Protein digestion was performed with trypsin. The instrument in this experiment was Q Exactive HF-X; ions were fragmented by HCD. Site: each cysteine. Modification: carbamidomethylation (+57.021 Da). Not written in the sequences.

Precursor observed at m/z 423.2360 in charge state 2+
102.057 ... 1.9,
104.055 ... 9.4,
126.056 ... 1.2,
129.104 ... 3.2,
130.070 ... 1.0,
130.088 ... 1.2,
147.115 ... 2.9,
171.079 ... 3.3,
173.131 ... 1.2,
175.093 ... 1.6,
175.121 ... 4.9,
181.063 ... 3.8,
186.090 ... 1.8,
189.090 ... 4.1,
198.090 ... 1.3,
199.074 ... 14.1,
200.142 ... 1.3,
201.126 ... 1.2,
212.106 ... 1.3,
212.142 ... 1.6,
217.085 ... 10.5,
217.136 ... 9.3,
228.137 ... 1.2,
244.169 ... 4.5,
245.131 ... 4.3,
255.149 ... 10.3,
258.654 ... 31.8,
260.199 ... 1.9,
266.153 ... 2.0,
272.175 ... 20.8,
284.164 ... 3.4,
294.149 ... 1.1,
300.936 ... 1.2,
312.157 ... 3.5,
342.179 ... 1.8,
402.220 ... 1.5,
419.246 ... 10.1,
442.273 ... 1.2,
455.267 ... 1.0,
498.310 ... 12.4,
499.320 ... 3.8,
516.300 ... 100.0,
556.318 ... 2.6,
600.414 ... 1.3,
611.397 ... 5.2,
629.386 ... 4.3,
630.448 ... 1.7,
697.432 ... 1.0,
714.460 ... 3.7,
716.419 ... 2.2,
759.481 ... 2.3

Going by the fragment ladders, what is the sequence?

The precursor's neutral mass is 844.457 Da, given m/z 423.2360 and charge 2+.

The y-ion series, read from the C-terminus, with a start of 19.018 (water plus a proton):
y1 175.121: +156.103 = R
y2 272.175: +97.054 = P
y3 419.246: +147.071 = F
y4 516.300: +97.054 = P
y5 629.386: +113.086 = L/I
y6 716.419: +87.033 = S
How far from the last y ion to MH+? 129.05 = E

The match is ESIPFPR (calculated mass 844.444 Da). These steps cannot tell L from I.

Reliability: near certain
Identified fragments:
| m/z | ion |
|---|---|
| 516.300 | y4 |
| 258.654 | y4++ |
| 272.175 | y2 |
| 199.074 | b2-H2O |
| 217.085 | b2 |
| 255.149 | y2-NH3 |
| 419.246 | y3 |
| 217.136 | int PF-CO |
| 175.121 | y1 |
| 245.131 | int PF |
| 629.386 | y5 |
| 189.090 | a2 |
| 312.157 | b3-H2O |
| 716.419 | y6 |
| 102.057 | a1 |
| 402.220 | y3-NH3 |
| 201.126 | int SI |
| 173.131 | int SI-CO |